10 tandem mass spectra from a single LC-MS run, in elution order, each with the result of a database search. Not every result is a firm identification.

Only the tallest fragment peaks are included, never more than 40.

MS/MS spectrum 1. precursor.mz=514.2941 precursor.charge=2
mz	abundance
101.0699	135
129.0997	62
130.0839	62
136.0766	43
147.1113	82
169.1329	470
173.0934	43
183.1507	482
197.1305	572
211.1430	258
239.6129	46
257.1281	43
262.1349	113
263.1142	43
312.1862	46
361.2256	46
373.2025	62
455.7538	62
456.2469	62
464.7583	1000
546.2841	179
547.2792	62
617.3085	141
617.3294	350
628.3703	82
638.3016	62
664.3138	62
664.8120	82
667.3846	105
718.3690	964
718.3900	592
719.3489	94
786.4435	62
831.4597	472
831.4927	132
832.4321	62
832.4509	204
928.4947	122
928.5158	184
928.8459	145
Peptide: VPITAGQVDK (near certain)
Residues whose order the peaks leave open: G6-Q7
Annotated peaks: 101.0699 -> imm Q | 129.0997 -> y(1)-H2O+ | 130.0839 -> y(1)-NH3+ | 147.1113 -> y(1)+ | 169.1329 -> a(2)+ | 173.0934 -> TA internal | 183.1507 -> PI-CO internal | 197.1305 -> b(2)+ | 211.1430 -> PI internal | 257.1281 -> AGQ internal | 262.1349 -> y(2)+ | 455.7538 -> y(9)-H2O++ | 456.2469 -> y(9)-NH3++ | 464.7583 -> y(9)++ | 546.2841 -> y(5)+ | 547.2792 -> y(5)+ isotope | 617.3294 -> y(6)+ | 667.3846 -> b(7)+ | 718.3690 -> y(7)+ | 831.4597 -> y(8)+ | 832.4509 -> y(8)+ isotope | 928.5158 -> y(9)+

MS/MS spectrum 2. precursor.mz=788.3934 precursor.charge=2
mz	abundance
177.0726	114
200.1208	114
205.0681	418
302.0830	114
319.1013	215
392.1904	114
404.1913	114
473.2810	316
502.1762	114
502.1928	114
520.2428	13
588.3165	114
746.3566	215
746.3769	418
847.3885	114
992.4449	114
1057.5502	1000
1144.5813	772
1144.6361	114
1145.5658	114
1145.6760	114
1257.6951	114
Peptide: M[Oxidation]GNLSPLTGTNGEIR (very likely)
Residues whose order the peaks leave open: M1-G2, P6-T8, G9-T10, N11-R15
Annotated peaks: 177.0726 -> a(2)+ | 205.0681 -> b(2)+ | 302.0830 -> b(3)-NH3+ | 319.1013 -> b(3)+ | 502.1928 -> b(5)-NH3+ | 588.3165 -> y(5)+ | 746.3769 -> y(7)+ | 1057.5502 -> y(10)+ | 1144.5813 -> y(11)+ | 1145.5658 -> y(11)+ isotope | 1257.6951 -> y(12)+

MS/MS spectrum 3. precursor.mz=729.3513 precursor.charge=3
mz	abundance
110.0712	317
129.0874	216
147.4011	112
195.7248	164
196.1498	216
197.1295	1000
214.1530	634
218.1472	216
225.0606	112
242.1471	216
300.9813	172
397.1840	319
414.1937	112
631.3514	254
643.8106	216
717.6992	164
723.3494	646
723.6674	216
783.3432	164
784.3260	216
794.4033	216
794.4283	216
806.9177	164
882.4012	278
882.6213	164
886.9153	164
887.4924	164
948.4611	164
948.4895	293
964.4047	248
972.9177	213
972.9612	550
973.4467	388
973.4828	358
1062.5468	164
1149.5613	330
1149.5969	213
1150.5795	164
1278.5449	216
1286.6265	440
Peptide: QIGDC[Carbamidomethyl]NLVHSNGPYGENLAK (near certain)
Residues whose order the peaks leave open: Q1-I2, G3-D4, N6-V8, G12-P13, G15-L18, A19-K20
Annotated peaks: 110.0712 -> imm H | 214.1530 -> a(2)+ | 218.1472 -> y(2)+ | 242.1471 -> b(2)+ | 397.1840 -> b(4)-NH3+ | 414.1937 -> b(4)+ | 631.3514 -> y(6)+ | 643.8106 -> y(12)++ | 723.3494 -> precursor-H2O+++ | 723.6674 -> precursor-NH3+++ | 783.3432 -> b(7)-H2O+ | 784.3260 -> b(7)-NH3+ | 794.4033 -> y(7)+ | 806.9177 -> y(15)++ | 882.4012 -> b(8)-H2O+ | 886.9153 -> y(16)++ | 948.4895 -> y(9)+ | 964.4047 -> y(18)-NH3++ | 972.9612 -> y(18)++ | 973.4467 -> y(18)++ isotope | 1062.5468 -> y(10)+ | 1149.5613 -> y(11)+ | 1150.5795 -> y(11)+ isotope | 1278.5449 -> b(12)-NH3+ | 1286.6265 -> y(12)+

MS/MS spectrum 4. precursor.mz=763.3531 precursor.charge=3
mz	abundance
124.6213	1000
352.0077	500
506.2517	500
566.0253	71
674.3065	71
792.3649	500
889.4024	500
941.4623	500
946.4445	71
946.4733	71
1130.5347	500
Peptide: SKYGWTAFC[Carbamidomethyl]GPSGPTGQAAC[Carbamidomethyl]GK (very likely)
Residues whose order the peaks leave open: S1-F8, C9-G10, P11-S12, T15-Q17, A18-K22
Annotated peaks: 506.2517 -> y(5)+ | 674.3065 -> y(14)++ | 792.3649 -> y(8)+ | 889.4024 -> y(9)+ | 941.4623 -> b(8)+ | 946.4445 -> y(10)+ | 1130.5347 -> y(12)+

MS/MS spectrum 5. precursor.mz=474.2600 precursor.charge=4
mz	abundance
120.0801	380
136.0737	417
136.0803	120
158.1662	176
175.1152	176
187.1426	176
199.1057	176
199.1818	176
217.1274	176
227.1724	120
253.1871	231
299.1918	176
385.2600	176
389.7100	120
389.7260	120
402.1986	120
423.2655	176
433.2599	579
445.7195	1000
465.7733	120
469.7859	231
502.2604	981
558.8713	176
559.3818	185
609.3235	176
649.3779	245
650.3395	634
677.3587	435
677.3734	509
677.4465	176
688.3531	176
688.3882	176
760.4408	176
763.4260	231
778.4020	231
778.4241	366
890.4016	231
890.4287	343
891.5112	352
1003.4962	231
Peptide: YRLPFTLLSDDGNKVR (near certain)
Residues whose order the peaks leave open: Y1-L3, P4-F5, D11-V15
Annotated peaks: 120.0801 -> imm F | 136.0737 -> imm Y | 175.1152 -> y(1)+ | 199.1818 -> LL-CO internal | 217.1274 -> b(3)++ | 227.1724 -> LL internal | 385.2600 -> y(3)-NH3+ | 389.7100 -> b(6)++ | 402.1986 -> y(7)++ | 433.2599 -> b(3)+ | 445.7195 -> y(8)++ | 502.2604 -> y(9)++ | 609.3235 -> y(11)++ | 649.3779 -> a(5)+ | 677.3734 -> b(5)+ | 688.3882 -> y(6)+ | 760.4408 -> b(6)-H2O+ | 778.4241 -> b(6)+ | 890.4287 -> y(8)+ | 891.5112 -> b(7)+ | 1003.4962 -> y(9)+

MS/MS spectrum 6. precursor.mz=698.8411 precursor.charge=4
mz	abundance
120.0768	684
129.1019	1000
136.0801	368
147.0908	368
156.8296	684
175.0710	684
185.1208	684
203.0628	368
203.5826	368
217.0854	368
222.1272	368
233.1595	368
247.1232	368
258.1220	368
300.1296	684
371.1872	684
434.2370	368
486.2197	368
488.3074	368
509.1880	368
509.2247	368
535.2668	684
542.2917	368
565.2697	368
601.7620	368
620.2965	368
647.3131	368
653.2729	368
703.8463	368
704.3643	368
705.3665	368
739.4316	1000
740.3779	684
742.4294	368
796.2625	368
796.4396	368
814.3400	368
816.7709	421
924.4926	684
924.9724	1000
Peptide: SDSGPTTDALADALAIAQHHDAVTGTEK (very likely)
Residues whose order the peaks leave open: S1-D2, S3-L10, A11-A15, A17-D21, A22-V23, G25-K28
Annotated peaks: 129.1019 -> y(1)-H2O+ | 175.0710 -> a(2)+ | 203.0628 -> b(2)+ | 371.1872 -> DALA internal | 434.2370 -> y(4)+ | 486.2197 -> PTTDA internal | 535.2668 -> y(5)+ | 647.3131 -> y(12)++ | 703.8463 -> y(13)++ | 705.3665 -> y(7)+ | 814.3400 -> b(9)-H2O+ | 924.4926 -> y(18)++

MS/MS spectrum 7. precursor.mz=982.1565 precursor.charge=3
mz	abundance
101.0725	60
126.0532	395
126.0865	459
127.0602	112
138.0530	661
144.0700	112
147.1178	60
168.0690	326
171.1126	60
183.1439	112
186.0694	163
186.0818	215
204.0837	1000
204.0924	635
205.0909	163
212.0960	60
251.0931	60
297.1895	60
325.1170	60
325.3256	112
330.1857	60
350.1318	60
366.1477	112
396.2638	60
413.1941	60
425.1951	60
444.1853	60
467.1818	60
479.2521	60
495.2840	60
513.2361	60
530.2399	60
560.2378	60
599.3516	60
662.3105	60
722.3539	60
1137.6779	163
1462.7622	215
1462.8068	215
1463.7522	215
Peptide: TAGGPLVATSYDYDAPIDEYGFIRQPK (toss-up)
Annotated peaks: 101.0725 -> imm Q | 147.1178 -> y(1)+ | 212.0960 -> b(3)-H2O+ | 479.2521 -> b(6)-H2O+ | 1462.7622 -> y(12)+ | 1463.7522 -> y(12)+ isotope

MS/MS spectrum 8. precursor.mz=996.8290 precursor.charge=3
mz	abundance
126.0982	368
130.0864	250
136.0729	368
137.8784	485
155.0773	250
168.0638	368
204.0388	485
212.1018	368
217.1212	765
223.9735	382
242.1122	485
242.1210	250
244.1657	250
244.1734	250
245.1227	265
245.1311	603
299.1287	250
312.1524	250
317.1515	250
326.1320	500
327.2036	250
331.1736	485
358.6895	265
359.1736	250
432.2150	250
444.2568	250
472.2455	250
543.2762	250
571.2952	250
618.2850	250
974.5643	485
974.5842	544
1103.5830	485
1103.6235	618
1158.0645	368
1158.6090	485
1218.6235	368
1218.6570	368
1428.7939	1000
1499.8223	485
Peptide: TTGGPFIATSYDYDAPIDEYGLLRQPK (very likely)
Source protein: Beta-galactosidase (VIT_06s0004g03020, D7SKW9); Residues whose order the peaks leave open: T1-G4, P5-I7, A8-D14, P16-I17, Y20-Q25, P26-K27
Annotated peaks: 130.0864 -> y(1)-NH3+ | 136.0729 -> imm Y | 212.1018 -> GGP internal | 242.1122 -> b(3)-H2O+ | 244.1657 -> y(2)+ | 317.1515 -> b(4)+ | 359.1736 -> GGPF internal | 618.2850 -> PIDEY internal | 974.5842 -> y(8)+ | 1103.6235 -> y(9)+ | 1158.0645 -> y(20)++ | 1218.6570 -> y(10)+ | 1428.7939 -> y(12)+ | 1499.8223 -> y(13)+

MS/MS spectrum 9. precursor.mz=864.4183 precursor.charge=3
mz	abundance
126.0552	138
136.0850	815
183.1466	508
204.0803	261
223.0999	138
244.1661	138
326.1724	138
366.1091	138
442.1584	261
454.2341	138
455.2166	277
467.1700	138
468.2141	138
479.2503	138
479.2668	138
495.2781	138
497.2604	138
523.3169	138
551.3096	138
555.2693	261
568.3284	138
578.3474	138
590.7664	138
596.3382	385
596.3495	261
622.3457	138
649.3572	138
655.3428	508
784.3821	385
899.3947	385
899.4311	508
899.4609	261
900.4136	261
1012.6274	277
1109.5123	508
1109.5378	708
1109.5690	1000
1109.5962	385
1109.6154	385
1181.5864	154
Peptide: TAGGPLVATSYDYDAPIDEYGFIR (very likely)
Residues whose order the peaks leave open: T1-G3, G4-L6, A8-A15, P16-I17, Y20-R24
Annotated peaks: 136.0850 -> y(2)-NH3++ | 326.1724 -> PID internal | 442.1584 -> YDY internal | 467.1700 -> TSYD internal | 479.2668 -> b(6)-H2O+ | 497.2604 -> b(6)+ | 555.2693 -> y(9)++ | 578.3474 -> b(7)-H2O+ | 596.3382 -> b(7)+ | 649.3572 -> b(8)-H2O+ | 655.3428 -> y(5)+ | 784.3821 -> y(6)+ | 899.4311 -> y(7)+ | 1109.5690 -> y(9)+ | 1181.5864 -> y(21)++

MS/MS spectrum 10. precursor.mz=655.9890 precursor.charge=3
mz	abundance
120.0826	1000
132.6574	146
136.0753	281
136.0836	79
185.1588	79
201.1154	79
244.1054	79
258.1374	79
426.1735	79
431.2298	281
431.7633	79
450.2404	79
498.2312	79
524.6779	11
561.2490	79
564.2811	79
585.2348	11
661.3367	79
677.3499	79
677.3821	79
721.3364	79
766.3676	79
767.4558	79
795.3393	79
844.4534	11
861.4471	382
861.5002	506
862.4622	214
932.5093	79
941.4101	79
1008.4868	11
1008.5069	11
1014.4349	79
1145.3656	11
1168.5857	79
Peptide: DQIGSFFYFPSLNFQR (very likely)
Residues whose order the peaks leave open: D1-F7, P10-S11, F14-R16
Annotated peaks: 120.0826 -> imm F | 136.0753 -> imm Y | 258.1374 -> IGS internal | 431.2298 -> y(7)++ | 450.2404 -> y(3)+ | 564.2811 -> y(4)+ | 677.3821 -> y(5)+ | 795.3393 -> b(7)+ | 861.4471 -> y(7)+ | 862.4622 -> y(7)+ isotope | 941.4101 -> b(8)-NH3+ | 1008.5069 -> y(8)+

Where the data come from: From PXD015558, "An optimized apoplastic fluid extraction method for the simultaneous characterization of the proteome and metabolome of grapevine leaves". The analysed material came from Vitis vinifera. Experimental condition: material: leaf apoplastic fluid; extract: apoplastic proteins, methanol/ammonium acetate precipitated, in-gel trypsin digest. Proteins were digested with trypsin. Run on TripleTOF 6600.